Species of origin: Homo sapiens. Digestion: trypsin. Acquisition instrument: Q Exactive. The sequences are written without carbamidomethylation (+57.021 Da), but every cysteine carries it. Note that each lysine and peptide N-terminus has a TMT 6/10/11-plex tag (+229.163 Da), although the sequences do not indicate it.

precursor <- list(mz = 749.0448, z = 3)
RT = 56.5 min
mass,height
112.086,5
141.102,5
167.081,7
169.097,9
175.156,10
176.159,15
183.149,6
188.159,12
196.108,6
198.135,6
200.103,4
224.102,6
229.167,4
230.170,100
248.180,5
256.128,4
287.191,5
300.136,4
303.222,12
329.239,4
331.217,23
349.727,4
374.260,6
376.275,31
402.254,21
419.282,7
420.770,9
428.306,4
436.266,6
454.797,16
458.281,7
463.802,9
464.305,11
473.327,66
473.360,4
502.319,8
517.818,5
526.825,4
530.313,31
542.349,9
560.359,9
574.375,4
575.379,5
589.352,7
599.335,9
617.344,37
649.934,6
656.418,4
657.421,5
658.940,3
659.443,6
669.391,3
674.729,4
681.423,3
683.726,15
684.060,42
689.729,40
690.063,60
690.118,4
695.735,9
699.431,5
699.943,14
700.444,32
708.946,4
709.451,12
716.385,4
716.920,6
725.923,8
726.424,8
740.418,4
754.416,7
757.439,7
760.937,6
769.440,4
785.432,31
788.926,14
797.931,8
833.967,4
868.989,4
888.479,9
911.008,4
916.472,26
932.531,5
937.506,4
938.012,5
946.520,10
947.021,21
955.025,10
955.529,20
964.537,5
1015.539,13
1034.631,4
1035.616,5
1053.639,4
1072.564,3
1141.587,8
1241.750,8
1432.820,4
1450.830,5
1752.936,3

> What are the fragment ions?
112.086,imm. R-NH3
230.170,tag ion
256.128,int. SPA
300.136,int. PAM
303.222,a1
331.217,b1
349.727,y4-H3PO4^2
374.260,a2
376.275,y1
402.254,b2
454.797,y6-H3PO4^2
473.327,y2
502.319,a3
530.313,b3
542.349,y3-H3PO4
589.352,a4
599.335,b4-H2O
617.344,b4
716.385,precursor-H3PO4^3
754.416,b13-H3PO4^2
757.439,a6
785.432,b6
888.479,a7
916.472,b7
1015.539,b8
1072.564,b9
1141.587,b10-H3PO4

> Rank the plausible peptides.
TAQSPAMVGS(ph)PIRS(ph)PK
Probability: 99%

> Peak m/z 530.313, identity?
The peak at m/z 530.313 is b3: the first 3 residues (TAQ), charge 1+.

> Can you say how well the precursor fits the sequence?
Error -0.8 ppm vs. calculated m/z 749.0454.

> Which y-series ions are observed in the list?
y1 and y2.

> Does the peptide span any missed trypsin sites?
1 skipped, after R13.